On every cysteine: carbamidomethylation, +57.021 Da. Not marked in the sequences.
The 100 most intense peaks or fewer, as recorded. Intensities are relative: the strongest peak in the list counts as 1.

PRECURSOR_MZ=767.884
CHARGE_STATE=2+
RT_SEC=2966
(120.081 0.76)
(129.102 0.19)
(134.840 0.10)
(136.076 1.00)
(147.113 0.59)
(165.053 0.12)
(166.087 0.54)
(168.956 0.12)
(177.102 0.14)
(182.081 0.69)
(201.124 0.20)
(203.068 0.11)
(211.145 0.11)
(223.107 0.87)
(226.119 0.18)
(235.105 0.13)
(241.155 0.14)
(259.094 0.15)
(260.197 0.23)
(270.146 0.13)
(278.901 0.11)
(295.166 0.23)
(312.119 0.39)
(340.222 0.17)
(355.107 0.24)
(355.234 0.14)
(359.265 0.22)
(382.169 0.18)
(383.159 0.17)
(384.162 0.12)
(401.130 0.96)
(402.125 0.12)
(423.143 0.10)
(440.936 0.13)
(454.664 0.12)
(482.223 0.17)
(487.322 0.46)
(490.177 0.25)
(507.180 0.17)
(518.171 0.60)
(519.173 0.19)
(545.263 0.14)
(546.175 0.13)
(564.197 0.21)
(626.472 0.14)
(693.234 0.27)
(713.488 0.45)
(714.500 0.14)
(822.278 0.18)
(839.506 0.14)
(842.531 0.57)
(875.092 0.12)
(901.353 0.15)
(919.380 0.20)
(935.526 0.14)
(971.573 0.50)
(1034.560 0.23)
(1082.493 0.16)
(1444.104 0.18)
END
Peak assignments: 147.113 -> y(1) +K, 260.197 -> y(2) +L, 359.265 -> y(3) +V, 487.322 -> y(4) +Q, 713.488 -> y(6) +LI, 842.531 -> y(7) +E, 971.573 -> y(8) +E, 401.130 -> b(4), 564.197 -> b(5) +Y, 693.234 -> b(6) +E, 822.278 -> b(7) +E, 129.102 -> y(1)-H2O, 546.175 -> b(5)-H2O, 355.234 -> internal LIQ, 136.076 -> immonium Y
Call: [-17.0265]-QSSDYEELIQVLK (confidence 0.99)
Modifications: cyclisation to pyroglutamate on the N-terminus; Molecular formula: C68H107N15O25; Explained intensity: 39%; Precursor neutral mass: 1533.753 Da

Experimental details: Source organism: Homo sapiens. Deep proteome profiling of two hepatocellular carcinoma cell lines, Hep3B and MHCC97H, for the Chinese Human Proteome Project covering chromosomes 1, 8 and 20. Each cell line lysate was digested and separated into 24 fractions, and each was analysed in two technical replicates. Sample details: run type: fraction series; strain: Hep3B; material: cells; health: hepatocellular carcinoma; method: Q Exactive, data-dependent LC-MS/MS; fraction: fraction 5. MS/MS fragmentation: HCD.